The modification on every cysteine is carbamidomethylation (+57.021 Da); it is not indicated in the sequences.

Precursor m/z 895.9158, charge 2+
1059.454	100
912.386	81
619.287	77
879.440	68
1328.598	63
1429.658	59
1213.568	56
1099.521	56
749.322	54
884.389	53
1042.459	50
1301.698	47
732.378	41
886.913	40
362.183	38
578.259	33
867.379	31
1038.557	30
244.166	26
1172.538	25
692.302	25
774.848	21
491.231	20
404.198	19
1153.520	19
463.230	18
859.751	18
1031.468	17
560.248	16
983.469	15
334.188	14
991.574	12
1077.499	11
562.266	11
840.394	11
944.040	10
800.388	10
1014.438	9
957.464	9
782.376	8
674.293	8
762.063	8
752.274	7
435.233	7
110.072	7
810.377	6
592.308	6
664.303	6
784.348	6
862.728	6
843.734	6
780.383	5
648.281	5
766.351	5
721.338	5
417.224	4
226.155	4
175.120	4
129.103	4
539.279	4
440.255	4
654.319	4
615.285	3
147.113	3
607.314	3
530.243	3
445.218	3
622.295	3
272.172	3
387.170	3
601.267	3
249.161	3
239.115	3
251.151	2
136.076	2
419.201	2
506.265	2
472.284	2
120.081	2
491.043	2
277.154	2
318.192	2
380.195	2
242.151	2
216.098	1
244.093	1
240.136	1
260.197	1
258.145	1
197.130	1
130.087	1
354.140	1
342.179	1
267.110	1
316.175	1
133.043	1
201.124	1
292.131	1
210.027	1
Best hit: (pyro)-QLHTDNGYFIGASCPK
How sure: high
Modifications: cyclisation to pyroglutamate on the N-terminus; Chemical formula: C79H115N21O25S; Monoisotopic mass: 1789.8094 Da; Mass error: +4.3 ppm; Explained intensity: 68%; Bond coverage: 14 of 15; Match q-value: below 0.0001; Observed mass: 1789.817 Da; Residues whose order the peaks leave open: L2-H3
Peaks accounted for:
  110.07 imm. H
  120.08 imm. F
  129.10 y1-H2O
  130.09 y1-NH3
  133.04 imm. C(cam)
  136.08 imm. Y
  147.11 y1
  197.13 a2
  216.10 internal GAS
  226.16 y2-H2O
  239.12 internal HT
  242.15 internal IGA
  244.17 y2
  251.15 internal LH
  334.19 a3
  354.14 internal HTD
  362.18 b3
  387.17 y3-NH3
  404.20 y3
  435.23 a4
  445.22 b4-H2O
  463.23 b4
  491.23 y4
  560.25 b5-H2O
  562.27 y5
  578.26 b5
  615.29 b11 2+
  619.29 y6
  664.30 a6
  674.29 b6-H2O
  692.30 b6
  732.38 y7
  749.32 b7
  774.85 y14-H2O 2+
  840.39 y15 2+
  879.44 y8
  884.39 a8
  886.91 precursor-H2O 2+
  912.39 b8
  1059.45 b9
  1099.52 y10
  1172.54 b10
  1213.57 y11
  1328.60 y12

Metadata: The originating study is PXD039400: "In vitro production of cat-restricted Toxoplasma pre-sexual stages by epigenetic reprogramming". The study's record names Homo sapiens and Toxoplasma gondii RH. The sample: strain: RH AP2XII-1 mAID / AP2XI-2 mAID; material: infected human foreskin fibroblast cells; genotype: AP2XII-1 and AP2XI-2 conditional double knockdown (auxin-inducible degron); treatment: indole-3-acetic acid (AP2 depletion); time: 48 h; medium: DMEM with 10% fetal bovine serum. Digestion of the proteins employed trypsin. Data acquired on Q Exactive HF.